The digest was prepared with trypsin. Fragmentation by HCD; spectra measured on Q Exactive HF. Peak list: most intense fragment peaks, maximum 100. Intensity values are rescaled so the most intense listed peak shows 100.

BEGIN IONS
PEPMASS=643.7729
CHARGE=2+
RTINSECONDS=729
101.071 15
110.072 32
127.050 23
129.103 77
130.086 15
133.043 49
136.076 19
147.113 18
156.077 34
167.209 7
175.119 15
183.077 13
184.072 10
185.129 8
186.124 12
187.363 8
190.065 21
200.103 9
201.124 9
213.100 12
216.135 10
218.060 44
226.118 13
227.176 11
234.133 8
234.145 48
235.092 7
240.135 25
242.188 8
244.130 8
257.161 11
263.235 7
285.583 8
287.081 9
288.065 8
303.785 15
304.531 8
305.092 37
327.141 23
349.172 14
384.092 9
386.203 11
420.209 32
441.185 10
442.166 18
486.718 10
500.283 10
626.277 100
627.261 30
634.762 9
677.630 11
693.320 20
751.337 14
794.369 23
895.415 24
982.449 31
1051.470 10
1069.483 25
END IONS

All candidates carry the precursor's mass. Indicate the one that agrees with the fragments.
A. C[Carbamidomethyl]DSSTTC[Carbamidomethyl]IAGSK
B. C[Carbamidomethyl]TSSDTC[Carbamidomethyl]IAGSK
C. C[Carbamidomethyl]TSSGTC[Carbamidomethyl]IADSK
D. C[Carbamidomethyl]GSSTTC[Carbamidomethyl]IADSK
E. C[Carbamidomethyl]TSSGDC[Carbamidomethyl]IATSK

D.

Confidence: near certain
Fragment ions:
129.103  y1-H2O
130.086  y1-NH3
133.043  a1
147.113  y1
190.065  a2
216.135  y2-H2O
218.060  b2
234.145  y2
287.081  b3-H2O
305.092  b3
349.172  y3
420.209  y4
634.762  parent-H2O++
693.320  y6
794.369  y7
895.415  y8
982.449  y9
1051.470  y10-H2O
1069.483  y10